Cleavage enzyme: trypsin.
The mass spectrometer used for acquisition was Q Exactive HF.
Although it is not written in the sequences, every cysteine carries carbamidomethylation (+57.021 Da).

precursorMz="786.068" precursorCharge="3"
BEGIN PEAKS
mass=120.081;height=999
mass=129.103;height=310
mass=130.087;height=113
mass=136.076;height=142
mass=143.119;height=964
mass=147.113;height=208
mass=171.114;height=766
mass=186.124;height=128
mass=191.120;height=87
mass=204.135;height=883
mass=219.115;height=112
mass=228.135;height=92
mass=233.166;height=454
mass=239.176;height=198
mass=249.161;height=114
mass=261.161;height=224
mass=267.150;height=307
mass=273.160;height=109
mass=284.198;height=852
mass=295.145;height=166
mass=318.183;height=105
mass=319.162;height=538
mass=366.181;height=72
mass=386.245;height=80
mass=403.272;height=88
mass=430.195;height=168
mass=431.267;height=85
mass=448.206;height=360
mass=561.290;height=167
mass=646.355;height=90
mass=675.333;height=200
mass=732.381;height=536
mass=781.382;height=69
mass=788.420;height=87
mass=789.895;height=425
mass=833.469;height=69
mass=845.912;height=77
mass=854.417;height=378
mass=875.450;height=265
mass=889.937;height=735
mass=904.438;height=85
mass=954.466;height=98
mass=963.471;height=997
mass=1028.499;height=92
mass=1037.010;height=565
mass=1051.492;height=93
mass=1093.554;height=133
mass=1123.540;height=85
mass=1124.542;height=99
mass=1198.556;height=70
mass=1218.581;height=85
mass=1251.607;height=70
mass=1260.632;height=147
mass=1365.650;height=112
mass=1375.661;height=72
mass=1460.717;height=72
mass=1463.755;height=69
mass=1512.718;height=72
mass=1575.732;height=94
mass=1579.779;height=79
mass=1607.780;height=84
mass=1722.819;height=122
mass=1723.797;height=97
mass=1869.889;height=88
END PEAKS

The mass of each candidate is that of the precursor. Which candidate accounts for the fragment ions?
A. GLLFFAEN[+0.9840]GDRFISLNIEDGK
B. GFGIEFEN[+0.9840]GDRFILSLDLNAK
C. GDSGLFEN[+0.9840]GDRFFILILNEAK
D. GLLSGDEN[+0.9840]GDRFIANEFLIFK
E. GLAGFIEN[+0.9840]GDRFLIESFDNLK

Which one? A, GLLFFAEN[+0.9840]GDRFISLNIEDGK. Looking at matched b and y ions, we get 20 for A, 1 for B, 2 for C, 7 for D and 3 for E.

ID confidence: confident
Labelled peaks:
120.081	F immonium
963.471	y17++
143.119	a2
204.135	y2
284.198	b3
171.114	b2
889.937	y16++
1037.010	y18++
319.162	y3
732.381	y13++
233.166	int. LF-CO
789.895	y14++
854.417	y15++
448.206	y4
129.103	y1-H2O
267.150	int. FF-CO
875.450	y8
261.161	int. LF
147.113	y1
675.333	y6
430.195	y4-H2O
561.290	y5
295.145	int. FF
1093.554	y19++
186.124	y2-H2O
130.087	y1-NH3
219.115	int. FA
954.466	y17-H2O++
1028.499	y18-NH3++
228.135	int. LN
646.355	y11++
403.272	a4
191.120	int. FA-CO
788.420	y7
431.267	b4
845.912	y15-NH3++
366.181	int. FFA
781.382	y14-NH3++
1463.755	y13